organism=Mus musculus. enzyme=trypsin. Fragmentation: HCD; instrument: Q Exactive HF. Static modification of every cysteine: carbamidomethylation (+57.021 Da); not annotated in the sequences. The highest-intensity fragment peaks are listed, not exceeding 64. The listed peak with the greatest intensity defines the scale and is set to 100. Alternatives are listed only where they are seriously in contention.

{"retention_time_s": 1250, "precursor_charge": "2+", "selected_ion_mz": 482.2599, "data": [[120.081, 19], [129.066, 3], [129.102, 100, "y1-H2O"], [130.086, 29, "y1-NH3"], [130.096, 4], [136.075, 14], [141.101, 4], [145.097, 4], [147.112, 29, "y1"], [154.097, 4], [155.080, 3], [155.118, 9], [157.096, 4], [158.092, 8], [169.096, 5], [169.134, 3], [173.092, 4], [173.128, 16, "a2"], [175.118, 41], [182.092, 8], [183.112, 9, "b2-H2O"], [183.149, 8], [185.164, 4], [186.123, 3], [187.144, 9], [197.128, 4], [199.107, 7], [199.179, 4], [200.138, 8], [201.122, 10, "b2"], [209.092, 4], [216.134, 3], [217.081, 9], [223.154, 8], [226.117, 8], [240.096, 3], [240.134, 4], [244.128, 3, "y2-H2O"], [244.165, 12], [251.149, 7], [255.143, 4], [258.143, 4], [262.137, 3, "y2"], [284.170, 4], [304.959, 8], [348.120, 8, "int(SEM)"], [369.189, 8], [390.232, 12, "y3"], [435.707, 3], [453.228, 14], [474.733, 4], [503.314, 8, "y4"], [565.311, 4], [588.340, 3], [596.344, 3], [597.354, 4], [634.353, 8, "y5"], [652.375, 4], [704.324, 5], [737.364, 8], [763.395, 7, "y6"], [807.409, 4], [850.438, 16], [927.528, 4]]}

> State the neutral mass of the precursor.
The m/z less the proton mass (1.00728), all multiplied by 2, is 962.505 Da.

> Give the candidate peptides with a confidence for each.
- LSEMIKDK, confident, 99%

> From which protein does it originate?
Dynein light chain Tctex-type protein 2B (Dynlt2b, Q9CQ66), residues 75 to 82.